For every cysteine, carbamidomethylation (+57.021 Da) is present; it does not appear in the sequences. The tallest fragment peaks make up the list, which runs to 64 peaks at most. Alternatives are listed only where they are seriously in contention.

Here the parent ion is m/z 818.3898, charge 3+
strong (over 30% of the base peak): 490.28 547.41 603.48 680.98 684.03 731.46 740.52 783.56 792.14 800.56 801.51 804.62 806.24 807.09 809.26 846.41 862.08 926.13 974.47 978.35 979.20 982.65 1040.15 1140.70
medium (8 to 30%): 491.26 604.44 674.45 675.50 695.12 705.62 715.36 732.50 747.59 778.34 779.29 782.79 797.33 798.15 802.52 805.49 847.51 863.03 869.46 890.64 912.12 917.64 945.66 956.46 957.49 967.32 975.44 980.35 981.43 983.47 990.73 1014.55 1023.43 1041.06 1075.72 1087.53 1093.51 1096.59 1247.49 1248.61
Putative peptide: GHM[Oxidation]ENPNAIILCIQDGALDAER
Posterior probability: 99%
Bonds covered: 11 of 21
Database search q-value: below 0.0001
Order not shown by the fragments: G1-I10, E21-R22
Peaks accounted for: 490.28 y4, 491.26 y4 13C, 547.41 b10^2, 603.48 y5, 674.45 y6, 680.98 y12^2, 684.03 b12^2, 731.46 y7, 732.50 y7 13C, 740.52 b13^2, 778.34 b7-H2O, 804.62 b14^2, 846.41 y8, 847.51 y8 13C, 862.08 b15^2, 890.64 b16^2, 926.13 b17^2, 956.46 y9-H2O, 957.49 y9-NH3, 974.47 y9, 975.44 y9 13C, 982.65 b18^2, 1040.15 b19^2, 1075.72 b20^2, 1087.53 y10, 1093.51 b10, 1247.49 y11, 1248.61 y11 13C

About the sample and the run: Species sampled: Magallana gigas. Recorded for this sample: material: gill mitochondria; extract: phosphoprotein-enriched mitochondrial proteins. The peptides come from proteins digested with trypsin. Fragment masses are of low resolution, good to about 0.5 m/z.